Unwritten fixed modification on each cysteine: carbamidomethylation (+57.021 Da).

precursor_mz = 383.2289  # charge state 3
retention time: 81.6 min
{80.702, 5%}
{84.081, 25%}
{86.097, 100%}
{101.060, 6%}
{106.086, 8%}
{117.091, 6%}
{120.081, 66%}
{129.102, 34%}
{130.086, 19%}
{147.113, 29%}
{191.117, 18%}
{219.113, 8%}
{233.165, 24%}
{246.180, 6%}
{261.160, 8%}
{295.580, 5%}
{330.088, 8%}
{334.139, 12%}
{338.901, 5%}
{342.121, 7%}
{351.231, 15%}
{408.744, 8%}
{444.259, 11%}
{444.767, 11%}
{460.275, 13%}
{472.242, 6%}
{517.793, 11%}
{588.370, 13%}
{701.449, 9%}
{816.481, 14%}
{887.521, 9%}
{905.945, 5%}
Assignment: LFADLKDVVK
Posterior probability: 0.99
Elemental formula: C54H90N12O15
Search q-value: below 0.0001
Protein match: Serine protein kinase (BATR1942_02085, A0ABM5LUF4)
Species: Bacillus atrophaeus
Order not shown by the fragments: D7-V8
Peak assignments: 84.081 immonium K-NH3, 86.097 immonium L/I, 120.081 immonium F, 129.102 y1-H2O+, 130.086 y1-NH3+, 147.113 y1+, 191.117 internal-FA-CO, 219.113 internal-FA, 233.165 a2+, 246.180 y2+, 261.160 b2+, 334.139 internal-FAD, 351.231 y6++, 408.744 y7++, 444.259 y8++, 460.275 y4+, 472.242 internal-DLKD, 517.793 y9++, 588.370 y5+, 701.449 y6+, 816.481 y7+, 887.521 y8+

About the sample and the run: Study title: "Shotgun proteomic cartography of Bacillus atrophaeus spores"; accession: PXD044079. Taxonomy: Bacillus atrophaeus ATCC 9372. Sample details: strain: ATCC 9372; material: spores; extract: SDS-PAGE single band, trypsin digest. Proteins were cut into peptides with trypsin. The peptides were measured on Q Exactive HF.